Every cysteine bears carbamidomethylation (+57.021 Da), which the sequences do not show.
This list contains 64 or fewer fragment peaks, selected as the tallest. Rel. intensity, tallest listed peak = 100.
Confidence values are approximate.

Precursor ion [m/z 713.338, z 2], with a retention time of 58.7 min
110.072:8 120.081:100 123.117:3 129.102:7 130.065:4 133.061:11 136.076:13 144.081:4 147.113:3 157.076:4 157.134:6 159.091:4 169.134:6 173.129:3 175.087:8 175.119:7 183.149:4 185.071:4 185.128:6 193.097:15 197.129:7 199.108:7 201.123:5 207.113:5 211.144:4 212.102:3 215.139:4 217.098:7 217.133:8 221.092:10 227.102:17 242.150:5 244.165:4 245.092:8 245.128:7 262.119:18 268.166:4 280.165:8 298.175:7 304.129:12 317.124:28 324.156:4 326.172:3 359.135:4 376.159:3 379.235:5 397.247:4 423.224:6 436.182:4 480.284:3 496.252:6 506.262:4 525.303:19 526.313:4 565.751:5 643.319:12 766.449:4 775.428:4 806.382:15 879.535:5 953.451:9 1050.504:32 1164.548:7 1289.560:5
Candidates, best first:
1) FNNPFYFSFSR 90%
Theoretical neutral mass: 1424.6513 Da
Bond coverage: 7 of 10
Organism: Homo sapiens
Stretches of unproven order: F1-N2, S8-S10
Marked peaks:
* 120.081 = imm(F)
* 1050.504 = y8
* 262.119 = b2
* 806.382 = y6
* 136.076 = imm(Y)
* 643.319 = y5
* 953.451 = y7
* 217.133 = PF-CO internal
* 245.092 = b2-NH3
* 175.119 = y1
* 1164.548 = y9
* 245.128 = PF internal
* 496.252 = y4
* 359.135 = b3-NH3
* 212.102 = NP internal
* 376.159 = b3

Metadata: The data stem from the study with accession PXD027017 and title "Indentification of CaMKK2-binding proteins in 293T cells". The biological source of the sample is Homo sapiens. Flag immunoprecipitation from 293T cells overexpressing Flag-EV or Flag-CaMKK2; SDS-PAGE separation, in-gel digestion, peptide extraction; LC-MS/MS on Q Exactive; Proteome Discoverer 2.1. Experimental condition: strain: HEK293T; material: cells; genotype: overexpression of Flag-CaMKK2; treatment: pull-down with bait Flag-CaMKK2; extract: anti-Flag immunoprecipitate. Digestion protease: trypsin. The instrument was Q Exactive, and the fragmentation method was HCD.